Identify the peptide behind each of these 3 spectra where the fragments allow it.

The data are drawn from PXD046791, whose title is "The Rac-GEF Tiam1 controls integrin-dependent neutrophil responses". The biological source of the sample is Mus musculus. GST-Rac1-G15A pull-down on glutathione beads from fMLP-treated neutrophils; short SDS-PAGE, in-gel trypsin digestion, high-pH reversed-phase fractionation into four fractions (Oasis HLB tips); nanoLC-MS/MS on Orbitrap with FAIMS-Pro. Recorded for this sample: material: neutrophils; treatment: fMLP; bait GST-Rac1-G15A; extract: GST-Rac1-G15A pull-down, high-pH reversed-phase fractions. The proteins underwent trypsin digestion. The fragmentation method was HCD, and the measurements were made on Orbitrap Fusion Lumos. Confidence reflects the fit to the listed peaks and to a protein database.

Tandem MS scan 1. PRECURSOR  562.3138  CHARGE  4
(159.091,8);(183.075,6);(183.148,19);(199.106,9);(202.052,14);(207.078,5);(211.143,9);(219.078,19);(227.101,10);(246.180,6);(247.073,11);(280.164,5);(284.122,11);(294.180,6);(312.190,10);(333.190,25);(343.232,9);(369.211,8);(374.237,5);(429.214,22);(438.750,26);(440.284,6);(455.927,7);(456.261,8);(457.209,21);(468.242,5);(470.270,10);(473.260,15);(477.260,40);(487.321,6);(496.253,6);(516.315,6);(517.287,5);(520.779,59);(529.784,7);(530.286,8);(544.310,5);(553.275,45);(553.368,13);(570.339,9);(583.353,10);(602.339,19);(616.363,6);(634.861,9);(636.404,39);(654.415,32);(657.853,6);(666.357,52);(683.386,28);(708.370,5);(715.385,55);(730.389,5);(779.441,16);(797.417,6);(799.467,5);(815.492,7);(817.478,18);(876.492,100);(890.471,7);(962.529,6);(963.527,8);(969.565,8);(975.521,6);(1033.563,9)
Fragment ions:
246.180,y2 +VK
374.237,y4 +GA
487.321,y5 +I
616.363,y6 +E
815.492,y8 +AK
962.529,y9 +M[+15.9949]
1033.563,y10 +A
517.287,y10++
602.339,y12++ +GL
715.385,y14++ +PQ[+0.9840]
477.260,y14+++
343.232,b3 +KLT
440.284,b4 +P
553.368,b5 +I
654.415,b6 +T
817.478,b7 +Y
969.565,y10-CH4SO
570.339,y12-CH4SO++
657.853,y13-H2O++
683.386,y14-CH4SO++
636.404,b6-H2O
799.467,b7-H2O
284.122,int PQ[+0.9840]G
294.180,int LTP-H2O
312.190,int LTP
468.242,int PQ[+0.9840]GLA
Hits:
- KLTPITYPQ[+0.9840]GLAM[+15.9949]AKEIGAVK, 95%
Intensity explained: 37%; Bonds covered: 13 of 20; Neutral mass: 2245.226 Da

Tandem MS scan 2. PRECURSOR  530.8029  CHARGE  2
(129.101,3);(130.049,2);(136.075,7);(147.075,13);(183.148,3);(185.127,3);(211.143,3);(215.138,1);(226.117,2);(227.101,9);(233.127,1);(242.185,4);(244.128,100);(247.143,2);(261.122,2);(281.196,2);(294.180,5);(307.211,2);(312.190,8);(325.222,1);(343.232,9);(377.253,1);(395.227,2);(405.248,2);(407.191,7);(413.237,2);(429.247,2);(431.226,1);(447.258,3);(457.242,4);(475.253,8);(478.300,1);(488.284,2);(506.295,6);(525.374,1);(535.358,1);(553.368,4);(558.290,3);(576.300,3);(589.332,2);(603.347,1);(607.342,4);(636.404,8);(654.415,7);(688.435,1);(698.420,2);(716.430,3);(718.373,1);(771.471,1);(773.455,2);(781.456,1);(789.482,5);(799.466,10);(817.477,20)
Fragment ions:
147.075,y1 +Q
244.128,y2 +P
407.191,y3 +Y
718.373,y6 +PIT
242.185,b2 +KL
343.232,b3 +T
553.368,b5 +PI
654.415,b6 +T
817.477,b7 +Y
130.049,y1-NH3
226.117,y2-H2O
227.101,y2-NH3
325.222,b3-H2O
535.358,b5-H2O
636.404,b6-H2O
799.466,b7-H2O
525.374,a5
789.482,a7
183.148,int PI-CO
211.143,int PI
215.138,int LT
233.127,int YP-CO
261.122,int YP
294.180,int LTP-H2O
312.190,int LTP
413.237,int TPIT
475.253,int PITY
136.075,imm(Y)
Hits:
- KLTPITYPQ, 99%
Intensity explained: 80%; Bonds covered: 6 of 8; Neutral mass: 1059.591 Da

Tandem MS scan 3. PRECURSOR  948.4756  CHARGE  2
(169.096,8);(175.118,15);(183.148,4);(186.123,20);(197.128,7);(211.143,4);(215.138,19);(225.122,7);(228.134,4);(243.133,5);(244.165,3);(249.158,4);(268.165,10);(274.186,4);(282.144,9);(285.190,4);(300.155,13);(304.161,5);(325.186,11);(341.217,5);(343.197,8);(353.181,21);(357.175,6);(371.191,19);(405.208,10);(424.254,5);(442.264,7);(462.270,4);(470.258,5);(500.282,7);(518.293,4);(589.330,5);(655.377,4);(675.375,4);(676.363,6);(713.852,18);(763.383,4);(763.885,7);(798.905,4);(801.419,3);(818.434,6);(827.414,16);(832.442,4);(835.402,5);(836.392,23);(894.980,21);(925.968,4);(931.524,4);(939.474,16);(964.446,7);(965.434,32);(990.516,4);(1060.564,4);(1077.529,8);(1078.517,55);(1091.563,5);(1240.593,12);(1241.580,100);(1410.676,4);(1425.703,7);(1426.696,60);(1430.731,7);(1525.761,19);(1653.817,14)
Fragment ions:
175.118,y1 +R
675.375,y6
835.402,y7 +C[+57.0215]
964.446,y8 +E
1077.529,y9 +L
1240.593,y10 +Y
1426.696,y11 +K[+58.0055]
713.852,y11++
1525.761,y12 +V
763.383,y12++
798.905,y13++ +A
1653.817,y14 +G
827.414,y14++
243.133,b2 +EI
300.155,b3 +G
371.191,b4 +A
470.258,b5 +V
500.282,y4-NH3
225.122,b2-H2O
282.144,b3-H2O
353.181,b4-H2O
215.138,a2
343.197,a4
442.264,a5
939.474,precursor-H2O++
228.134,int GAV
341.217,int IGAV
763.885,y12++ 13C
Hits:
- EIGAVK[+58.0055]YLEC[+57.0215]SALTQR, 75%
Neutral mass: 1894.937 Da